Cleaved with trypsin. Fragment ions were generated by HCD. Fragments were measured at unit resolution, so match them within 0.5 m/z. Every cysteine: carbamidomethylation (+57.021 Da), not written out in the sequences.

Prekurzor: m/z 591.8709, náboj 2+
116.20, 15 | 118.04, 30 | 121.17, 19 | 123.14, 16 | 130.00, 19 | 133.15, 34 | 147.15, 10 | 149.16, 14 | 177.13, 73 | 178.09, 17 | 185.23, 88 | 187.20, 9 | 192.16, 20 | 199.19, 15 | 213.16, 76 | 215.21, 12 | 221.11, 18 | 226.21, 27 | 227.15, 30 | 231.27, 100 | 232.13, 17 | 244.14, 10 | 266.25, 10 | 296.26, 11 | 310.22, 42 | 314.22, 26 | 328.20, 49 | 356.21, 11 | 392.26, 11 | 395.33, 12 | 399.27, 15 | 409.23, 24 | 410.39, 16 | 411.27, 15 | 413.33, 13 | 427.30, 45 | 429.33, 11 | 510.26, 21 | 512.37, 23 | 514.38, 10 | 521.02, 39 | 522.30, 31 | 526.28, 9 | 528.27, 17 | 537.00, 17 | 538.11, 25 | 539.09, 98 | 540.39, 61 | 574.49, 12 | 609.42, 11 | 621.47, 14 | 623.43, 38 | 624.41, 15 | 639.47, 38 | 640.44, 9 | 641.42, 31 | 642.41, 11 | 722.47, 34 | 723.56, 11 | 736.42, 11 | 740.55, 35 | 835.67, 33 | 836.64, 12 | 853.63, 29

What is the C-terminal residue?
V, that is, valine.

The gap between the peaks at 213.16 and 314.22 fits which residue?
For a gap of 101.06, the match is threonine (T), with residue mass 101.05.

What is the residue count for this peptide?
Peptide length = 11 residues.

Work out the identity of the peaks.
ion	m/z
y2	231.27
a2	185.23
b2	213.16
b5	540.39
b6-H2O	623.43
b7	740.55
b7-H2O	722.47
b6	641.42
y1	118.04
b8	853.63
b3	314.22
b6-H2O iso1	624.41
b6 iso1	642.41
b7-H2O iso1	723.56
b3-H2O	296.26

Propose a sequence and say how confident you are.
VLTPETVLVLV
How sure: 0.99

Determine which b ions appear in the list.
b2, b3, b5, b6, b7 and b8.

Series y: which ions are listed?
y1 and y2.